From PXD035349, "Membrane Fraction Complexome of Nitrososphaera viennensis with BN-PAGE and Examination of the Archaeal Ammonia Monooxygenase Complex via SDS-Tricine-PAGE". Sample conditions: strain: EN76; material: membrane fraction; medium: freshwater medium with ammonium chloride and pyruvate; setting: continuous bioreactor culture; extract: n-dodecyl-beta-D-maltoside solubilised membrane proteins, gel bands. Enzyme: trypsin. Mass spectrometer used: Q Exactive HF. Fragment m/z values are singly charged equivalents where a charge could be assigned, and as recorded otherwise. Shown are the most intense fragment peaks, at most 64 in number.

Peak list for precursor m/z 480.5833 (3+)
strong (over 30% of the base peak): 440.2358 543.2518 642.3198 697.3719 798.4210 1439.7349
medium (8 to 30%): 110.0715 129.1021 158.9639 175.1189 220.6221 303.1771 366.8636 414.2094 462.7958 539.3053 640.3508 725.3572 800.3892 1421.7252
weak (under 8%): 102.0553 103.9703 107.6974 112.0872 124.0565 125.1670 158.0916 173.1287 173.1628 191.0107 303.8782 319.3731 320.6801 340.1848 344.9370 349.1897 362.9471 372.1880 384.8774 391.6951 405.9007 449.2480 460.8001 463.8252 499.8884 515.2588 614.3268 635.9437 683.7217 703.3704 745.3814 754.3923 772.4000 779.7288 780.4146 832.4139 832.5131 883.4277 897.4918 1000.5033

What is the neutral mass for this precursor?
The m/z less the proton mass (1.00728), all multiplied by 3, is 1438.728 Da.

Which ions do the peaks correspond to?
102.0553 is immonium E, 110.0715 is immonium H, 112.0872 is immonium R-17, 158.0916 is y1-17, 175.1189 is y1, 220.6221 is y3^2, 303.1771 is y2, 320.6801 is y5^2, 340.1848 is y6-18^2, 349.1897 is y6^2, 372.1880 is b7^2, 391.6951 is b8-18^2, 414.2094 is b4, 440.2358 is y3, 449.2480 is y8^2, 515.2588 is a5, 539.3053 is y4, 543.2518 is b5, 614.3268 is a6, 640.3508 is y5, 642.3198 is b6, 697.3719 is y6, 725.3572 is b7-18, 780.4146 is y7-18, 798.4210 is y7, 800.3892 is b8, 883.4277 is b9-18, 897.4918 is y8, 1000.5033 is b10, 1439.7349 is parent

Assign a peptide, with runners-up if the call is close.
#1 REAGEVTGTVHQR, 99%

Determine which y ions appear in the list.
y1, y2, y3, y4, y5, y6, y7 and y8.